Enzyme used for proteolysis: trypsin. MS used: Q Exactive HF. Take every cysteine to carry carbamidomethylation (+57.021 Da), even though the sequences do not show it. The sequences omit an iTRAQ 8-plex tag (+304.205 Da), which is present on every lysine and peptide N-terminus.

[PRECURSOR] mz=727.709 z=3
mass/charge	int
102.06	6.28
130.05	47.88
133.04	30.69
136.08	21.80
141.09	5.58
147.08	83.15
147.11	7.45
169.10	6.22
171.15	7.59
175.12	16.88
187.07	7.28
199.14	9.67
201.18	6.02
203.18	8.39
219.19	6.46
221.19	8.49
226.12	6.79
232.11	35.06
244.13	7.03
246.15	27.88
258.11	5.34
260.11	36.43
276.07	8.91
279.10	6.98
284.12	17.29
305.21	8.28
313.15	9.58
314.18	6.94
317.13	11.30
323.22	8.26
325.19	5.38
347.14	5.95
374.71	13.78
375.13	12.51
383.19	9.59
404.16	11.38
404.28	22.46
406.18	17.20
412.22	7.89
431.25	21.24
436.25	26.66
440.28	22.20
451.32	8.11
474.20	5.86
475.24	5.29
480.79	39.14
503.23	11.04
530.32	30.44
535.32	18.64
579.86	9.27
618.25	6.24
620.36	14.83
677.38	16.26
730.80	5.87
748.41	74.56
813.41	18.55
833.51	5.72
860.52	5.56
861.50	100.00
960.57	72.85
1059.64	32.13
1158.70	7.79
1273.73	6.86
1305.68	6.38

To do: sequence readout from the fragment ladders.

Given a precursor m/z of 727.709 and a charge of 3+, the neutral mass equals 2180.105 Da.

The y series goes from the C-terminus, and its starting value is water plus a proton (19.018):
y1 147.08: +128.06 = Q
y2 246.15: +99.07 = V
y3 406.18: +160.03 = C(+57.02)
Remaining mass between the last y ion and MH+: 1774.93 = an open gap

b series from the N-terminal end, starting value H+ (1.007):
b1 404.28: +403.27 = V with the terminal +304.21
b3 620.36: +216.08 = possibly D + T, or E + S (order not shown)
b4 677.38: +57.02 = G
b5 748.41: +71.03 = A
b6 861.50: +113.09 = L/I
b7 960.57: +99.07 = V
b8 1059.64: +99.07 = V
b9 1158.70: +99.06 = V
b10 1273.73: +115.03 = D

Across the two ladders, b 1273.73 to the complement of y 406.18: 502.21 = an open gap

What the steps support is V{216.08}GALVVVD{502.21}CVQ; they leave the rest open. Any L could be I.

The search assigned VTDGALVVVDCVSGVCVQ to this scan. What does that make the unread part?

216.08 Da is TD, whose residues add up to 216.075.
502.21 Da is C(cam)VSGV, whose residues add up to 502.221.
Total: 2180.112 Da calculated, 2180.105 Da from the precursor.

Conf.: confident, 99%
Marked peaks: 147.08: y1, 246.15: y2, 406.18: y3, 404.28: b1, 620.36: b3, 677.38: b4, 748.41: b5, 861.50: b6, 960.57: b7, 1059.64: b8, 1158.70: b9, 1273.73: b10, 130.05: y1-NH3, 833.51: a6, 171.15: int VV-CO, 199.14: int VV, 226.12: int VSG-H2O, 232.11: int CV-CO, 244.13: int VSG, 260.11: int CV, 276.07: int DC, 317.13: int GVC, 347.14: int CVS, 375.13: int VDC, 404.16: int CVSG, 474.20: int VVDC, 133.04: imm. C(cam)